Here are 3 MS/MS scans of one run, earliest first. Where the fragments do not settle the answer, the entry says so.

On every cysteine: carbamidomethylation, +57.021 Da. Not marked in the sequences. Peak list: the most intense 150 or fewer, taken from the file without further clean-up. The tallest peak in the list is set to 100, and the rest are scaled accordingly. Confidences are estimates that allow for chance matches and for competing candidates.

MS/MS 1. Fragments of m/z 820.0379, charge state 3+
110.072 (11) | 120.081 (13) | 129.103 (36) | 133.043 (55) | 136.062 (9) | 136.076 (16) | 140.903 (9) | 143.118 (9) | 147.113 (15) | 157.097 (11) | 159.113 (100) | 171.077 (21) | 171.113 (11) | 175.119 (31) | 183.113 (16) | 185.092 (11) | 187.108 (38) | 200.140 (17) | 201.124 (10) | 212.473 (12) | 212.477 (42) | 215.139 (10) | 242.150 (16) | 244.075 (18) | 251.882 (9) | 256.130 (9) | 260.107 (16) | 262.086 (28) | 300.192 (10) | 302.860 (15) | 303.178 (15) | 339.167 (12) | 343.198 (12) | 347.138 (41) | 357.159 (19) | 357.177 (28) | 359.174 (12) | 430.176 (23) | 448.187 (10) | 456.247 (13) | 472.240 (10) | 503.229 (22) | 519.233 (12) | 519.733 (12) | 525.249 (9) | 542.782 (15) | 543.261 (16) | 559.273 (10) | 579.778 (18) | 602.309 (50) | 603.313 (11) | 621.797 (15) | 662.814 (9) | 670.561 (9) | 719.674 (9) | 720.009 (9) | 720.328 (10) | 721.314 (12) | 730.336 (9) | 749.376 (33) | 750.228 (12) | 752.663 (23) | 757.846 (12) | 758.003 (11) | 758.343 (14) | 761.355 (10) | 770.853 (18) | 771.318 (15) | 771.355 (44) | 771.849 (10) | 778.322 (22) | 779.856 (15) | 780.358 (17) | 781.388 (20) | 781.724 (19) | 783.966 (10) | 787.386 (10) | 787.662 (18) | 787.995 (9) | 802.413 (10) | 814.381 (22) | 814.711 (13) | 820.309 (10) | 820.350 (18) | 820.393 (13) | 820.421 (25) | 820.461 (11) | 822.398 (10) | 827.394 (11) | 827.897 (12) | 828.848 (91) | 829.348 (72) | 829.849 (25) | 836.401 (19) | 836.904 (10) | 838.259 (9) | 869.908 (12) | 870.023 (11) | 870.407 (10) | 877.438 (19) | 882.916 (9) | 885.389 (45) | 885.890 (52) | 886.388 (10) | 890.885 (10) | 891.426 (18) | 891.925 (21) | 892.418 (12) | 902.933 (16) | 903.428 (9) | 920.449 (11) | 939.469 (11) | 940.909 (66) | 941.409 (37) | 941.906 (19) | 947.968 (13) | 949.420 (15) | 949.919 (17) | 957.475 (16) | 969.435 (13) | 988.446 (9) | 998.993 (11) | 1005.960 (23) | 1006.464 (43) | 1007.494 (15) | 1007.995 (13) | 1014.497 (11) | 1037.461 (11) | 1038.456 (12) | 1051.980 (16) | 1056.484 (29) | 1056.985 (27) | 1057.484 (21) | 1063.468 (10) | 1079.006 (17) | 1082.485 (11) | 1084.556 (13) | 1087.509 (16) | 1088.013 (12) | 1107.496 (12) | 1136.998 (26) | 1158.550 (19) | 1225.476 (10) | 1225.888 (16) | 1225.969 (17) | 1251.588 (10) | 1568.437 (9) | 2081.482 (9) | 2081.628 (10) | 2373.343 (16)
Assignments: 110.072 [immonium H]; 120.081 [immonium F]; 133.043 [immonium C(cam)]; 159.113 [a2+]; 175.119 [y1+]; 187.108 [b2+]; 215.139 [int(TL)]; 242.150 [int(LQ)]; 244.075 [int(CT-H2O)]; 260.107 [int(VC)]; 262.086 [int(CT)]; 303.178 [y2+]; 343.198 [int(TLQ)]; 347.138 [b3+]; 430.176 [b4-H2O+]; 448.187 [b4+]; 503.229 [int(CTLQ)]; 543.261 [b5-H2O+]; 579.778 [y10++]; 602.309 [y5+]; 603.313 [y5+ M+1]; 749.376 [y6+]; 758.003 [y19+++]; 758.343 [y19+++ M+1]; 778.322 [y13++]; 779.856 [y14-H3PO4++]; 780.358 [y14-H3PO4++ M+1]; 802.413 [b7+]; 828.848 [y14++]; 829.348 [y14++ M+1]; 829.849 [y14++ M+2]; 836.401 [y15-H3PO4++]; 836.904 [y15-H3PO4++ M+1]; 877.438 [y7+]; 885.389 [y15++]; 885.890 [y15++ M+1]; 886.388 [y15++ M+2]; 940.909 [y16-NH3++]; 941.409 [y16-NH3++ M+1]; 941.906 [y16-NH3++ M+2]; 949.420 [y16++]; 949.919 [y16++ M+1]; 1005.960 [y17++]; 1006.464 [y17++ M+1]; 1007.494 [y18-H3PO4++]; 1007.995 [y18-H3PO4++ M+1]; 1014.497 [y8+]; 1056.484 [y18++]; 1056.985 [y18++ M+1]; 1057.484 [y18++ M+2]; 1087.509 [y19-H3PO4++]; 1088.013 [y19-H3PO4++ M+1]; 1158.550 [y10+]
Match: SVCTLQITDT(ph)TGSHQFPAMQR (prob. 55%) / SVCTLQITDTT(ph)GSHQFPAMQR (prob. 35%) / SVCTLQIT(ph)DTTGSHQFPAMQR (prob. 5%)
Too few site-determining ions to place the modification firmly.

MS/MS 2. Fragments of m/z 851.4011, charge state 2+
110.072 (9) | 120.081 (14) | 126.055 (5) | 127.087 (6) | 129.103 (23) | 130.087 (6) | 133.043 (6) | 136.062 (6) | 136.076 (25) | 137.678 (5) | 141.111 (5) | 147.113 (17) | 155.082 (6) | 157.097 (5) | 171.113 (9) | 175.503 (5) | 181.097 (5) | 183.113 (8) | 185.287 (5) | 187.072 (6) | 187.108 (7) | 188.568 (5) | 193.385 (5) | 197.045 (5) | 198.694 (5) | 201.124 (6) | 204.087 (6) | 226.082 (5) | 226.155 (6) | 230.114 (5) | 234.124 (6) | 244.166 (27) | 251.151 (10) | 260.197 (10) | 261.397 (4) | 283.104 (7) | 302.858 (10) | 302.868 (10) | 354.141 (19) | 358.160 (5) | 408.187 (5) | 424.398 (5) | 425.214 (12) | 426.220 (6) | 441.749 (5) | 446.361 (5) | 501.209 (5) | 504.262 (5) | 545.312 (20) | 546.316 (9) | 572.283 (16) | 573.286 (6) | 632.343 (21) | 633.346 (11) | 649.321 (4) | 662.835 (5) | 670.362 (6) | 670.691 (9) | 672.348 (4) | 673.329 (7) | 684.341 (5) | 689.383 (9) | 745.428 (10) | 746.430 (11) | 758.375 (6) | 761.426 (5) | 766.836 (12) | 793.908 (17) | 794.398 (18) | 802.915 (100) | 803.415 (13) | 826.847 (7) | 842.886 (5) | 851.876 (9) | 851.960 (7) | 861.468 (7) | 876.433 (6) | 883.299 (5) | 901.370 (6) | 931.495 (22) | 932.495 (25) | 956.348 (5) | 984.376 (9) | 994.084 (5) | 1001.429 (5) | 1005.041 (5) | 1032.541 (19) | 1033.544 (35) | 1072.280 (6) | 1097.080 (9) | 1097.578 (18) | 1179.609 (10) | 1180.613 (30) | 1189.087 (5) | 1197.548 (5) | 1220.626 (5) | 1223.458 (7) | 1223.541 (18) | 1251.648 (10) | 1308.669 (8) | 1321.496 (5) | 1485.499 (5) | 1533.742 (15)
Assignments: 120.081 [immonium F]; 129.103 [y1-H2O+]; 130.087 [y1-NH3+]; 147.113 [y1+]; 183.113 [b2-H3PO4+]; 260.197 [y2+]; 425.214 [b5-H3PO4+]; 426.220 [b5-H3PO4+ M+1]; 545.312 [y5+]; 546.316 [y5+ M+1]; 572.283 [b6-H3PO4+]; 573.286 [b6-H3PO4+ M+1]; 632.343 [y6+]; 633.346 [y6+ M+1]; 673.329 [b7-H3PO4+]; 745.428 [y7+]; 842.886 [parent-NH3++]; 931.495 [y9+]; 932.495 [y9+ M+1]; 1032.541 [y10+]; 1179.609 [y11+]
Match: VT(ph)NGAFTGEISPGMIK (prob. 99%)
Modifications: phosphorylation on T2
Calculated mass: 1700.7845 Da
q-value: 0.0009

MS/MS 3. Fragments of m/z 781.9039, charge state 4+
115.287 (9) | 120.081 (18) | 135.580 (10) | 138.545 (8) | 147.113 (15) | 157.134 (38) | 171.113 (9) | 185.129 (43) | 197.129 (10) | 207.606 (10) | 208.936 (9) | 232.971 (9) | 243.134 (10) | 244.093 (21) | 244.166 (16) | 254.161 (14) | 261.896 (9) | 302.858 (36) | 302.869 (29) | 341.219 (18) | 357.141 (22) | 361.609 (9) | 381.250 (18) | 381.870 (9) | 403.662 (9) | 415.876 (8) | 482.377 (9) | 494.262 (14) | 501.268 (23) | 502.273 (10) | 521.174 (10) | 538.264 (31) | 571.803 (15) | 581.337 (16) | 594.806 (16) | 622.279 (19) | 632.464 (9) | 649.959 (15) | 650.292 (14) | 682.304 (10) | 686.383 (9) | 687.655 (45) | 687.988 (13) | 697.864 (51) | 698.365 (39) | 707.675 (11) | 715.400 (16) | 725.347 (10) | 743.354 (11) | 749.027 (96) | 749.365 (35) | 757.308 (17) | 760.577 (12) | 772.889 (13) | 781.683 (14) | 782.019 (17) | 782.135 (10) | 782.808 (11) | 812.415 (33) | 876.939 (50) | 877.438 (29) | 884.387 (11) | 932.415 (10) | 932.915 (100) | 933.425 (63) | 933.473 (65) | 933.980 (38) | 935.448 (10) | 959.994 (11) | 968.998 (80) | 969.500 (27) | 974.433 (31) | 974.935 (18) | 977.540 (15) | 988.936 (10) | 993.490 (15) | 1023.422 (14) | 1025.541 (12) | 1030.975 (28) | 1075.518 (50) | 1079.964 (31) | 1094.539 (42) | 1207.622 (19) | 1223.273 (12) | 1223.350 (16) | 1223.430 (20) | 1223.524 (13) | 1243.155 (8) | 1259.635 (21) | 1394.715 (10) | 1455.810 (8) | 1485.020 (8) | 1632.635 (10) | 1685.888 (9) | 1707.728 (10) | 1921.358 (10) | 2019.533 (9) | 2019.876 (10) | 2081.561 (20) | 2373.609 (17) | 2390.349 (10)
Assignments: 147.113 [y1+]; 171.113 [y3++]; 244.166 [y2+]; 254.161 [b2+]; 341.219 [y3+]; 538.264 [b9++]; 581.337 [b11-H3PO4++]; 594.806 [b10++]; 697.864 [y13++]; 698.365 [y13++ M+1]; 812.415 [y15++]; 876.939 [y16++]; 877.438 [y16++ M+1]; 933.473 [y17++]; 933.980 [y17++ M+1]; 959.994 [y18-H2O++]; 968.998 [y18++]; 969.500 [y18++ M+1]; 977.540 [b9-H3PO4+]; 993.490 [b27+++]; 1025.541 [y19++]; 1075.518 [b9+]; 1259.635 [b11+]; 1394.715 [y13+]
Match: RPLLLS(ph)ADELALETQPPEKEDASSLPPK (prob. 90%)
Modifications: phosphorylation on S6
Calculated mass: 3123.5741 Da
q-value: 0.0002

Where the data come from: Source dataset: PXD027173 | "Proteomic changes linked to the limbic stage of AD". Species sampled: Homo sapiens. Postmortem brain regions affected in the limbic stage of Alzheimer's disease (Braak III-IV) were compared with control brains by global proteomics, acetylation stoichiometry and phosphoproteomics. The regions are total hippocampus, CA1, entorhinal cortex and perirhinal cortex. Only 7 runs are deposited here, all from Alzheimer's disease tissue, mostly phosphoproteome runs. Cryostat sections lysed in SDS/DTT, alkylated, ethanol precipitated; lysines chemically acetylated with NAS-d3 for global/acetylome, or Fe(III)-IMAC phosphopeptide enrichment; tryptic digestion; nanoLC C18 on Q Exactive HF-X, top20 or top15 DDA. Sample conditions: material: brain tissue, entorhinal cortex; clinical group: Alzheimer's disease (Braak stage III-IV); extract: Fe(III)-IMAC phosphopeptide enrichment. Enzymatic digestion was performed using trypsin. Which fragmentation method? HCD.